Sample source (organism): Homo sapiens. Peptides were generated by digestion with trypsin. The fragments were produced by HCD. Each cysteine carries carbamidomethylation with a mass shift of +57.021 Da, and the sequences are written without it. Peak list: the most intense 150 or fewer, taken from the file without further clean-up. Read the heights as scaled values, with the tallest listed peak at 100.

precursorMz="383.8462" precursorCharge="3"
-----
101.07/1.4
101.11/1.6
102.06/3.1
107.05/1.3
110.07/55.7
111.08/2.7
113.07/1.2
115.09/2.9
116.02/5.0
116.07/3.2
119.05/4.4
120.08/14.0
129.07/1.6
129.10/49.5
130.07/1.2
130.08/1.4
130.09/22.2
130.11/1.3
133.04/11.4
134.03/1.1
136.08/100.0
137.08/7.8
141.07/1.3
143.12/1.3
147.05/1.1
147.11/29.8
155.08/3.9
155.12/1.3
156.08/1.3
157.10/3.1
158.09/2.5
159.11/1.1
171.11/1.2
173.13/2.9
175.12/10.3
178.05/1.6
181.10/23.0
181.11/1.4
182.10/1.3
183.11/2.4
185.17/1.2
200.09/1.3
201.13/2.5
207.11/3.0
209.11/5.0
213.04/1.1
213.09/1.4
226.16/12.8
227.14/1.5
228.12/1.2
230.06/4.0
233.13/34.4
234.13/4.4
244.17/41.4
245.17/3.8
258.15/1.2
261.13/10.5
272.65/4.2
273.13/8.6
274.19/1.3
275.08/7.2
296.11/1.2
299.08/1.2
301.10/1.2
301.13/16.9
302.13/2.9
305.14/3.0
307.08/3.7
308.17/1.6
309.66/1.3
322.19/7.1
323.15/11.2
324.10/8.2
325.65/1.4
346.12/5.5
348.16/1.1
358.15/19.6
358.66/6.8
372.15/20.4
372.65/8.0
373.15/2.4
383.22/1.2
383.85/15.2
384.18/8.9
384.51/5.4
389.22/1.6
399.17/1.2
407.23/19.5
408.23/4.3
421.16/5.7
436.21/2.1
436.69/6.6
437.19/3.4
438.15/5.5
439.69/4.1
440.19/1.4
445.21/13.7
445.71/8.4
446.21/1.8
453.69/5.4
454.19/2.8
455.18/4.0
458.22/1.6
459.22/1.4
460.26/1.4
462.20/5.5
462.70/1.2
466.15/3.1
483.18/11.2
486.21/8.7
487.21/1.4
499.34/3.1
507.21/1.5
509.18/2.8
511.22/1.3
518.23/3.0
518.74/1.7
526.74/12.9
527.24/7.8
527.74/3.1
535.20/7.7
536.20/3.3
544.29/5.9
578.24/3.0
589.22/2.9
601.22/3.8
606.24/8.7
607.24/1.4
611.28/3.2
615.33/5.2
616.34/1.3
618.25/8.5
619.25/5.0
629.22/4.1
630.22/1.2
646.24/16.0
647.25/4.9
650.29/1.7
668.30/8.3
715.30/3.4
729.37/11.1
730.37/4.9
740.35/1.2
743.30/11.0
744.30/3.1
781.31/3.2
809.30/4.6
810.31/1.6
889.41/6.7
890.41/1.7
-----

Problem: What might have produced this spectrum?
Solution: PYCNAHYPK
Estimated confidence: very strong

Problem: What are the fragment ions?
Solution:
immonium K: 101.11
immonium H: 110.07
immonium H isotope: 111.08
y1-H2O+: 129.10
y1-NH3+: 130.09
immonium C(cam): 133.04
immonium Y: 136.08
immonium Y isotope: 137.08
y1+: 147.11
AH-CO internal: 181.11
AH internal: 209.11
y2-H2O+: 226.16
y2-NH3+: 227.14
a2+: 233.13
a2+ isotope: 234.13
y2+: 244.17
y2+ isotope: 245.17
b2+: 261.13
y4++: 272.65
HY-CO internal: 273.13
CN internal: 275.08
YC-CO internal: 296.11
HY internal: 301.13
HY internal isotope: 302.13
y5++: 308.17
NAH internal: 323.15
YC internal: 324.10
CNA internal: 346.12
b6++: 372.15
b6++ isotope: 372.65
p+++: 383.85
p+++ isotope: 384.18
p+++ 2nd isotope: 384.51
y3-H2O+: 389.22
y3+: 407.23
y3+ isotope: 408.23
b3+: 421.16
y7-NH3++: 436.69
y7++: 445.21
y7++ isotope: 445.71
y7++ 2nd isotope: 446.21
b7++: 453.69
b7++ isotope: 454.19
CNAH internal: 483.18
NAHY internal: 486.21
NAHY internal isotope: 487.21
a4+: 507.21
YCNA internal: 509.18
y8-NH3++: 518.23
y8++: 526.74
y8++ isotope: 527.24
y8++ 2nd isotope: 527.74
b4+: 535.20
b4+ isotope: 536.20
y4+: 544.29
a5+: 578.24
b5-NH3+: 589.22
b5+: 606.24
b5+ isotope: 607.24
y5+: 615.33
a6+: 715.30
y6+: 729.37
y6+ isotope: 730.37
b6+: 743.30
b6+ isotope: 744.30
y7+: 889.41
y7+ isotope: 890.41

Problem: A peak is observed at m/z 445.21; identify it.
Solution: Assignment for m/z 445.21: y7++, i.e. the last 7 residues (CNAHYPK), charge 2+.

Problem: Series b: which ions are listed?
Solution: b2, b3, b4, b5, b6 and b7.

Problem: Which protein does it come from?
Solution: LIM and SH3 domain protein 1 (LASP1, Q14847), residues 51 to 59.

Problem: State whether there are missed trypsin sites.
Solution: Zero missed sites.